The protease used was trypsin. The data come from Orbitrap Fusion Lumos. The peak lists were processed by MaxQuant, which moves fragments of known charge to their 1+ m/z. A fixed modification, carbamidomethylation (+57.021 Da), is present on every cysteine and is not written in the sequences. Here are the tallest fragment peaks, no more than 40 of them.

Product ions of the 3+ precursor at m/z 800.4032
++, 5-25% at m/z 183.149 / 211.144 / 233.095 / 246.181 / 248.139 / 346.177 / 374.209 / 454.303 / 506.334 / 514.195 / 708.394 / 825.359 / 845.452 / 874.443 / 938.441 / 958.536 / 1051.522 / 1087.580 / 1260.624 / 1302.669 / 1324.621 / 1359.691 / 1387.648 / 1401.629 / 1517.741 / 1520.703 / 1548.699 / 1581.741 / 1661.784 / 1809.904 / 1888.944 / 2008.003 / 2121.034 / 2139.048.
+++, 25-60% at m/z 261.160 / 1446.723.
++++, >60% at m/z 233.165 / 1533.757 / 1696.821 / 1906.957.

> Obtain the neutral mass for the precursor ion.
The calculation (m/z − 1.00728) × 3 returns 2398.188 Da.

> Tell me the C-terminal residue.
Lysine (K).

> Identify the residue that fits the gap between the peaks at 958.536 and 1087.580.
Between the peaks lies a gap of 129.044, matching glutamate (E), for which the residue mass is 129.043.

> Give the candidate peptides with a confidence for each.
FIMTPLYSSGSQELHSDFLVK, almost certain

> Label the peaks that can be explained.
- 183.149: internal-PL-CO
- 211.144: internal-PL
- 233.095: internal-MT
- 233.165: a2
- 246.181: y2
- 261.160: b2
- 346.177: internal-IMT
- 374.209: internal-PLY
- 506.334: y4
- 708.394: y6
- 845.452: y7
- 938.441: b17-H2O++
- 958.536: y8
- 1087.580: y9
- 1302.669: y11
- 1359.691: y12
- 1446.723: y13
- 1533.757: y14
- 1696.821: y15
- 1809.904: y16
- 1888.944: y17-H2O
- 1906.957: y17
- 2008.003: y18
- 2121.034: y19-H2O
- 2139.048: y19

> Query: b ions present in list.
b2.

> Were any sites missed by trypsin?
No missed sites.